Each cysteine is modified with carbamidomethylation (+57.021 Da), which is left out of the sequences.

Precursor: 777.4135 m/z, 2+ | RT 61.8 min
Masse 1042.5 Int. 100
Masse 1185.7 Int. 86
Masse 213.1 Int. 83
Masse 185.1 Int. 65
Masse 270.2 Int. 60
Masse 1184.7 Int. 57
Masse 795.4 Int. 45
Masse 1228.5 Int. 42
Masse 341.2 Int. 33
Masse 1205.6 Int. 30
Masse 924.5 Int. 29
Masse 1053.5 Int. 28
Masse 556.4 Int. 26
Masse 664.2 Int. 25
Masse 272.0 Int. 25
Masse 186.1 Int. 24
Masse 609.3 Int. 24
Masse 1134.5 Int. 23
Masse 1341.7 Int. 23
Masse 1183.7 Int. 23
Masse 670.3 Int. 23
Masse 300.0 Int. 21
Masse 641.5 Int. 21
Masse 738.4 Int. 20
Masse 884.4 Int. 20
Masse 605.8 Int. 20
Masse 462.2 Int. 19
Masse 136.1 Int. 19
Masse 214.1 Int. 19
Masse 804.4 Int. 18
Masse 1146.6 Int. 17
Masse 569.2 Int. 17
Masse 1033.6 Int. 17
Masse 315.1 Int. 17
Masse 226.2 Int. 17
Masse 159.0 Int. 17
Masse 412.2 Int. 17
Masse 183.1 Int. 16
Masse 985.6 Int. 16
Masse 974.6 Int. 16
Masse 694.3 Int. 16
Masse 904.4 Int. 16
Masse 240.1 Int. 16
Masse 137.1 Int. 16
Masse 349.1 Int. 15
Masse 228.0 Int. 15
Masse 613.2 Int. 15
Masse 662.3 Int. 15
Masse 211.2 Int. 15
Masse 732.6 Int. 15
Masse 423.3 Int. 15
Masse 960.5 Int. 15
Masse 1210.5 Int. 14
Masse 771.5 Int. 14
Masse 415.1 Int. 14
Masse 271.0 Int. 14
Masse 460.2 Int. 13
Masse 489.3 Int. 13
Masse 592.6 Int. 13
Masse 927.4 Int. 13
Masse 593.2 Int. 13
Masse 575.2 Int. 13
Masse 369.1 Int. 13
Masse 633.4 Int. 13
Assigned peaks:
| m/z | ion |
|---|---|
| 315.1 | y(2) +CK[Label:13C(6)15N(2)] |
| 884.4 | y(8) |
| 985.6 | y(9) +T |
| 1042.5 | y(10) +G |
| 1228.5 | y(11) +W |
| 1341.7 | y(12) +I |
| 213.1 | b(2) +LV |
| 569.2 | b(5) +IWG |
| 369.1 | y(3)-NH3 |
| 1210.5 | y(11)-H2O |
| 185.1 | a(2) |
| 670.3 | y(6) or b(6) |
| 159.0 | immonium W |
Call: LVIWGTDVNVAACK[Label:13C(6)15N(2)]
Probability: 99%
Alternatives: none found
Modifications: a heavy SILAC label on K14; Molecular formula: C63[13C]6H112N16[15N]2O20S; Precursor error: -2.5 ppm; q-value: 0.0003; Protein's organism: Homo sapiens; Residues the ladder does not order: L1-V2, D7-A12, C13-K14

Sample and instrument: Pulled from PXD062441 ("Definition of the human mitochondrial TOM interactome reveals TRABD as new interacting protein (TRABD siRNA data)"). In terms of species, the sample is from Homo sapiens. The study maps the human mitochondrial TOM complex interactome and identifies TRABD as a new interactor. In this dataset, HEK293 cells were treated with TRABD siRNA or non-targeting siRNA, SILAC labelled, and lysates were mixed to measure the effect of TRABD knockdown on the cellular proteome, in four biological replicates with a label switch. Experimental condition: strain: HEK293 Flp-In T-REx; material: whole cell lysate; medium: SILAC DMEM high glucose with 10% dialyzed FBS; time: 72 h after siRNA transfection; silac mix: TRABD siRNA versus non-targeting siRNA. The digesting enzyme was trypsin. The instrument in this experiment was Orbitrap Ascend; ions were fragmented by HCD. The fragment scans are low resolution (about ±0.5 m/z).